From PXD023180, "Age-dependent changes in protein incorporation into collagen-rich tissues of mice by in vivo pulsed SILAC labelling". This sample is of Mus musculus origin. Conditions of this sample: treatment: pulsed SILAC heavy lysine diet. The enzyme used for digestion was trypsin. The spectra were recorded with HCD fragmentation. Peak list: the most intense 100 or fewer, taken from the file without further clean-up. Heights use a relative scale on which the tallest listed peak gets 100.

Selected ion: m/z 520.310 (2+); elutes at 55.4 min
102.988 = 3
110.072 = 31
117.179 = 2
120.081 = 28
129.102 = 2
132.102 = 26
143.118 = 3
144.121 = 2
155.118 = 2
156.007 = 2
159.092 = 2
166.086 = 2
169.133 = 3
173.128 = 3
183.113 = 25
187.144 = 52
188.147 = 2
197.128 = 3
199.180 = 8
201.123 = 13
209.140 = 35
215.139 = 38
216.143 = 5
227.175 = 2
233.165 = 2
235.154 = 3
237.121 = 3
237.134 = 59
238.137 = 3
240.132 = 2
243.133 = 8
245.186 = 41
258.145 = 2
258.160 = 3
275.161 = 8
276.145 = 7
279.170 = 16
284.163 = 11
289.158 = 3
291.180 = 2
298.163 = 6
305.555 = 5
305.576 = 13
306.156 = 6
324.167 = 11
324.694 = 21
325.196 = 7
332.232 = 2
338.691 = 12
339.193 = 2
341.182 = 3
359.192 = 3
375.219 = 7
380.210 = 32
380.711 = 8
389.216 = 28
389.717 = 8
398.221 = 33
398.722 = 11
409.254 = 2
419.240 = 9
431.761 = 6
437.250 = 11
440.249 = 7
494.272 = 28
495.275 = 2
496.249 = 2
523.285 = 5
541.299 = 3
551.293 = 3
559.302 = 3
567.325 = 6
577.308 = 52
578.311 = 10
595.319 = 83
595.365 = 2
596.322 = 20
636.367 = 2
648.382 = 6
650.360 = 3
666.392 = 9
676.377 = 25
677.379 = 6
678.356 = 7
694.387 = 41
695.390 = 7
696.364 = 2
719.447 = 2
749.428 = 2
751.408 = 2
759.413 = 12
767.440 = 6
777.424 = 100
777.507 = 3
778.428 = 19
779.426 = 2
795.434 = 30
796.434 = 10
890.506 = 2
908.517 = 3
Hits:
1) HVSLGTVTLL (confidence 0.99)
Modifications: none | Chemical formula: C47H82N12O14 | Explained intensity: 77% | Measured neutral mass: 1038.605 Da | Cleavage: one end was not made by the enzyme | Residues the ladder does not order: H1-V2
Annotated peaks: 777.424 = b8-H2O, 595.319 = b6, 237.134 = b2, 577.308 = b6-H2O, 187.144 = internal-TL-CO, 694.387 = b7, 245.186 = y2, 215.139 = internal-TL, 209.140 = a2, 398.221 = b8++, 110.072 = Imm-H, 795.434 = b8, 494.272 = b5, 389.216 = b8-H2O++, 132.102 = y1, 676.377 = b7-H2O, 183.113 = internal-SL-H2O, 596.322 = b6 M+1, 778.428 = b8-H2O M+1, 201.123 = internal-SL, 338.691 = b7-H2O++, 398.722 = b8++ M+1, 324.167 = b3, 437.250 = b4, 578.311 = b6-H2O M+1, 796.434 = b8 M+1, 666.392 = a7, 419.240 = b4-H2O, 389.717 = b8-H2O++ M+1, 695.390 = b7 M+1, 767.440 = a8, 306.156 = b3-H2O, 298.163 = b6++, 567.325 = a6, 677.379 = b7-H2O M+1, 216.143 = internal-TL M+1, 289.158 = b6-H2O++, 359.192 = internal-SLGT, 173.128 = internal-SL-CO, 908.517 = b9, 238.137 = b2 M+1, 197.128 = internal-TL-H2O, 339.193 = b7-H2O++ M+1, 890.506 = b9-H2O, 227.175 = y2-H2O, 258.145 = internal-SLG, 409.254 = a4, 495.275 = b5 M+1, 188.147 = internal-TL-CO M+1, 779.426 = b8-H2O M+2, 240.132 = internal-SLG-H2O